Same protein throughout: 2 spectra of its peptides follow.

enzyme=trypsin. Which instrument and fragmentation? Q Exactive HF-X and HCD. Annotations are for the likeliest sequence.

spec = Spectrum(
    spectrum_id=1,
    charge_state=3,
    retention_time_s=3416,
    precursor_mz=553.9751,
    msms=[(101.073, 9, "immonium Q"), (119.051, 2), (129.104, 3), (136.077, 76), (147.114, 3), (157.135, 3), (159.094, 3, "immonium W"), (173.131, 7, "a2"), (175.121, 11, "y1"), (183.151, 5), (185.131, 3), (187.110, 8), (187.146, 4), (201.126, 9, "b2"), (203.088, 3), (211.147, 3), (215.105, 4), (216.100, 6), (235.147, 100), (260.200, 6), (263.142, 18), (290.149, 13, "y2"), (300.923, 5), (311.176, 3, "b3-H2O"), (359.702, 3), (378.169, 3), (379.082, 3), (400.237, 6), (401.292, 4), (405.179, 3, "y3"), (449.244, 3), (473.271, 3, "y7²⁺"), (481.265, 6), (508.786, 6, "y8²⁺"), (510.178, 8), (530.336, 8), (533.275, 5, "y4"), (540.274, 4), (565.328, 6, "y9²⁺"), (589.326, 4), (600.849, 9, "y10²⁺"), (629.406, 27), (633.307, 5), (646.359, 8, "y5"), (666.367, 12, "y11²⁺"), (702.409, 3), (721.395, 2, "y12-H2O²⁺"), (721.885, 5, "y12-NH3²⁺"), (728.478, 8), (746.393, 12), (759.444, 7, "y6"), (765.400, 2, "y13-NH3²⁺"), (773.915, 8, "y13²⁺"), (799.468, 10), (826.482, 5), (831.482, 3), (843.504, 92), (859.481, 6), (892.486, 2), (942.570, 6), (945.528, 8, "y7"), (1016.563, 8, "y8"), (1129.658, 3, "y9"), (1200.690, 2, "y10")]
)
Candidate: LSQMALAWLLKDDR, 99%
Another precursor seems to contribute: AFREELLPLVDDIK/3 at m/z 553.32, with y1 147.114; y2 260.200; y5 589.326; b5 633.307; y6 702.409; b6 746.393; y7 799.468; b7 859.481

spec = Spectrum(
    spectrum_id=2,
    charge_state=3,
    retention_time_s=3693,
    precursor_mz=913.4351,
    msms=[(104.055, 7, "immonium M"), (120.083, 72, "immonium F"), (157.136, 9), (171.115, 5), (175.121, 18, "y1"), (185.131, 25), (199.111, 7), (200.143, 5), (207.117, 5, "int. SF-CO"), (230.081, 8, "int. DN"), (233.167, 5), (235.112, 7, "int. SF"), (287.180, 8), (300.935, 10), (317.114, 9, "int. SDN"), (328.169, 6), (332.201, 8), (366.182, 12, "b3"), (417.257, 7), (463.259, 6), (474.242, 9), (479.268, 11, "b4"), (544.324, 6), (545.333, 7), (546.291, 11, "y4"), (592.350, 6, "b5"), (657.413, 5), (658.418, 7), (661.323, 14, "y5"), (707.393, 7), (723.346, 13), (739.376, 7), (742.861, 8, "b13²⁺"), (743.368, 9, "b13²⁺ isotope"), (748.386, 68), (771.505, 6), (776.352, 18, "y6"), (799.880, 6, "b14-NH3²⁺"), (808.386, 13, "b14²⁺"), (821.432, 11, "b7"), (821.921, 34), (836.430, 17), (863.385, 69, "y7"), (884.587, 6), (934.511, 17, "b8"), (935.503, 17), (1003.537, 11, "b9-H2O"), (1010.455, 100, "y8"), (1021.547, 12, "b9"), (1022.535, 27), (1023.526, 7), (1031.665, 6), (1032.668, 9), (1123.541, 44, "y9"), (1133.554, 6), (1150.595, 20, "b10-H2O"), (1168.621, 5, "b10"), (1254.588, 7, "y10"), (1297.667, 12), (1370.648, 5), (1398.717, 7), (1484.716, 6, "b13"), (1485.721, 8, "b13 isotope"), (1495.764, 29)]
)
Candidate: IDHLLDNLSFSDNMLFSDDELER, 99%

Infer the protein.
Aldo/keto reductase (KII88_07465, A0AB35G0I0, Leuconostoc gelidum).

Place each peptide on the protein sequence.
LSQMALAWLLKDDR (277-290), IDHLLDNLSFSDNMLFSDDELER (301-323).

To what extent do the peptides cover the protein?
11% of the protein: 37 of 330 residues.